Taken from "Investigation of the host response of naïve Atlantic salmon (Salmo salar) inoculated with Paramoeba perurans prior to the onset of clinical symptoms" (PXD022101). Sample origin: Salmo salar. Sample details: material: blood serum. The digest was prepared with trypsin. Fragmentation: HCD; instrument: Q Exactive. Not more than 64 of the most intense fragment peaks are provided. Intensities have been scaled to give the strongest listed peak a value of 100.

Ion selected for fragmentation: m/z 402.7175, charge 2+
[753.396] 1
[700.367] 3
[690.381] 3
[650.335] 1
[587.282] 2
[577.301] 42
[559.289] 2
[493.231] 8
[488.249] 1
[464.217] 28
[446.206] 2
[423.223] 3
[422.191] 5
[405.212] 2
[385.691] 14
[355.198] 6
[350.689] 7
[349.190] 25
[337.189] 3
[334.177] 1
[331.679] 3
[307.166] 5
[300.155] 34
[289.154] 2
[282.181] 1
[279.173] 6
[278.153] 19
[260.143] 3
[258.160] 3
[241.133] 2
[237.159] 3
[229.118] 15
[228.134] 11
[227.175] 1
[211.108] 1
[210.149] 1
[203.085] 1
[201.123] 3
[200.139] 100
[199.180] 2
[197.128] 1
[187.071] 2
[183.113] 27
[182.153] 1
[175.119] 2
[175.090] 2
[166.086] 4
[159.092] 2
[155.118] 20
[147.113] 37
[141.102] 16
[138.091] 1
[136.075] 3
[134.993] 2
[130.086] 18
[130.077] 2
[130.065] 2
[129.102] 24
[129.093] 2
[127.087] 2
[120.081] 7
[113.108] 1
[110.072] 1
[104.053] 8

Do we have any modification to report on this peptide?
Modifications to report: none.

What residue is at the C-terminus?
Lysine (K)

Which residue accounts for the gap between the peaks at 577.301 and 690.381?
That is a gap of 113.080, so it matches leucine or isoleucine (L/I) (residue mass 113.084).

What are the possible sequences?
NILDAMK
Confidence: high, 99%

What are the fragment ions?
104.053 [imm M], 129.102 [y1-H2O], 130.086 [y1-NH3], 147.113 [y1], 175.090 [internal AM-CO], 187.071 [internal DA], 199.180 [internal IL-CO], 200.139 [a2], 201.123 [internal LD-CO], 203.085 [internal AM], 211.108 [b2-NH3], 227.175 [internal IL], 228.134 [b2], 229.118 [internal LD], 260.143 [y2-H2O], 278.153 [y2], 289.154 [y5^2], 300.155 [internal LDA], 349.190 [y3], 446.206 [y4-H2O], 464.217 [y4], 559.289 [y5-H2O], 577.301 [y5], 690.381 [y6]

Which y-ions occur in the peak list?
y1, y2, y3, y4, y5 and y6.

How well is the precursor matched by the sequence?
Using the theoretical m/z of 402.7178, one obtains an error of -0.8 ppm.